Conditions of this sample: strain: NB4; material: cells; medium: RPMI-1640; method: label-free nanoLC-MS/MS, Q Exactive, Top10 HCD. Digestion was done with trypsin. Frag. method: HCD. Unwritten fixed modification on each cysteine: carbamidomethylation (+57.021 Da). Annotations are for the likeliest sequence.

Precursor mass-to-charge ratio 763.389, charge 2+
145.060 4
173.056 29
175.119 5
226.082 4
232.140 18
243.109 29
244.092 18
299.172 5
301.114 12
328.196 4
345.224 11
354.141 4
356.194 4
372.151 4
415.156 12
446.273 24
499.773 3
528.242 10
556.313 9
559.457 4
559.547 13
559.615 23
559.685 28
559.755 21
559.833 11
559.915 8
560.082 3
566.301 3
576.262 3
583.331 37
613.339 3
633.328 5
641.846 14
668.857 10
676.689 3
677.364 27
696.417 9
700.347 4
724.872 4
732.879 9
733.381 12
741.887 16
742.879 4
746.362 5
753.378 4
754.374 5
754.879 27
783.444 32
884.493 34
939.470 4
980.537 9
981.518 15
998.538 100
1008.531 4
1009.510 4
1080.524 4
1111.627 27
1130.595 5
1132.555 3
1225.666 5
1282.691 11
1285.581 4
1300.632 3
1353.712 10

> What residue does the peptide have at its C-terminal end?
The residue is arginine (R).

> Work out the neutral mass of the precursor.
Result 1524.763 Da; calc: (m/z − 1.00728) × 2.

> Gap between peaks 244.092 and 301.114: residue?
The match is glycine (G): gap 57.022, residue mass 57.021.

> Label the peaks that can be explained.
{"y1": 175.119, "y2": 232.140, "y3": 345.224, "y4": 446.273, "y5": 583.331, "y6": 696.417, "y7": 783.444, "y8": 884.493, "y9": 998.538, "y9^2": 499.773, "y10": 1111.627, "y10^2": 556.313, "y11": 1225.666, "y11^2": 613.339, "y12": 1282.691, "y12^2": 641.846, "y13": 1353.712, "y13^2": 677.364, "b1": 173.056, "b2": 244.092, "b3": 301.114, "b4": 415.156, "b5": 528.242, "y3-17": 328.196, "y5-17": 566.301, "y9-18": 980.537, "y9-17": 981.518, "y12-17^2": 633.328, "y13-17^2": 668.857, "b2-18": 226.082, "a1": 145.060, "prec-17^2": 754.879, "int(AGN)": 243.109, "int(AGNI)": 356.194}

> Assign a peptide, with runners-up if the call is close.
1. (+43.01)-EAGNINTSLHTLGR	secure